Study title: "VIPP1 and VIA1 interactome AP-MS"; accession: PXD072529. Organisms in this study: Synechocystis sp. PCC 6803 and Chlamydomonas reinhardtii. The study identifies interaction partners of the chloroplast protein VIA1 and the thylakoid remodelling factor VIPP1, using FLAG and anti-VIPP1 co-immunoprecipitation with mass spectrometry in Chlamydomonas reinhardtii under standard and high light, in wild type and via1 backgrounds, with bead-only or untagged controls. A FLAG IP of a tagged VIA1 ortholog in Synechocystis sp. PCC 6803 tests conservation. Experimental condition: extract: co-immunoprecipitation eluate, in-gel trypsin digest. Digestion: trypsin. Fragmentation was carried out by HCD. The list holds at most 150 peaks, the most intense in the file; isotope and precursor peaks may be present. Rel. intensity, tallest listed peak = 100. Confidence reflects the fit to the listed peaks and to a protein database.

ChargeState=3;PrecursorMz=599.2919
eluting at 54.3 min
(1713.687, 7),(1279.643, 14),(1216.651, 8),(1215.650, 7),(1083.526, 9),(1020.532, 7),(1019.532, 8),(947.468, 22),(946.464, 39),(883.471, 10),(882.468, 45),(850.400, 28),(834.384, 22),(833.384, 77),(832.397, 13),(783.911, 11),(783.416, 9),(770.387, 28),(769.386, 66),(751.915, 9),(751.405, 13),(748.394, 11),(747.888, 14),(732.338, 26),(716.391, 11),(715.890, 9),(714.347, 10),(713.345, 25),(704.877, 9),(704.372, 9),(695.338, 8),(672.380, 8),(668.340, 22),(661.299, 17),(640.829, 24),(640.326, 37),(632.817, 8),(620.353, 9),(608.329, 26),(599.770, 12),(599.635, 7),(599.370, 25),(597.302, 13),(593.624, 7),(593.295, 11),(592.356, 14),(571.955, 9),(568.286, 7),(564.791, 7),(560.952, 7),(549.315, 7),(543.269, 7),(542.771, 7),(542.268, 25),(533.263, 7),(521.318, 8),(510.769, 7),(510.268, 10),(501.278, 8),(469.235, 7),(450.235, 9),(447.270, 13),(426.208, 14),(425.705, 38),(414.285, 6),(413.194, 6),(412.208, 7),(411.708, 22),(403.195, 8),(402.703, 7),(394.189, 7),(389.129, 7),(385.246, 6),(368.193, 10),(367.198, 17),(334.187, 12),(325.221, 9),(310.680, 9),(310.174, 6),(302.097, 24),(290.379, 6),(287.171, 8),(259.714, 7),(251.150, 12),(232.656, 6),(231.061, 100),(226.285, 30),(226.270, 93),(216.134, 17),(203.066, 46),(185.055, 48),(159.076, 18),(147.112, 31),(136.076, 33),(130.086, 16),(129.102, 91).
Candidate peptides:
1. DDASKPVHLTAFM(ox)GYK (confidence 99%)
Modified residues: oxidation on M13
Elemental formula: C80H122N20O25S
Error: -4.0 ppm
Bond coverage: 13 of 15
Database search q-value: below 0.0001
Observed mass: 1794.854 Da
Peak identities:
231.061	b2
129.102	y1-H2O
833.384	y7
769.386	y7-CH4SO
203.066	a2
882.468	y8-CH4SO
946.464	y8
425.705	b8++
640.326	y11++
136.076	Imm-Y
147.112	y1
770.387	y7-CH4SO 13C
850.400	b8
732.338	y6
608.329	y11-CH4SO++
713.345	b7
542.268	y9++
302.097	b3
640.829	y11++ 13C
668.340	y6-CH4SO
947.468	y8 13C
834.384	y7 13C
159.076	int AS
367.198	y3
661.299	y5
216.134	int SK
130.086	y1-NH3
1279.643	y11
747.888	y13++
426.208	b8++ 13C
597.302	y5-CH4SO
832.397	b8-H2O
751.405	y14-CH4SO++
447.270	int PVHL
334.187	int PVH
251.150	int HL
748.394	y13++ 13C
716.391	y13-CH4SO++ 13C
593.295	p-H2O+++
783.911	y14++ 13C
510.268	y9-CH4SO++
883.471	y8-CH4SO 13C
714.347	b7 13C
1083.526	y9
715.890	y13-CH4SO++
325.221	int KPV
450.235	y4-CH4SO
704.372	y12++
704.877	y12++ 13C
783.416	y14++
1019.532	y9-CH4SO
695.338	b7-H2O
632.817	b12-H2O++
287.171	int ASK
1216.651	y11-CH4SO 13C
510.769	y9-CH4SO++ 13C
389.129	b4
543.269	y9++ 13C2
568.286	b11++
1020.532	y9-CH4SO 13C
560.952	y15+++
533.263	y9-H2O++
542.771	y9++ 13C
593.624	p-H2O+++ 13C
1215.650	y11-CH4SO
310.174	y2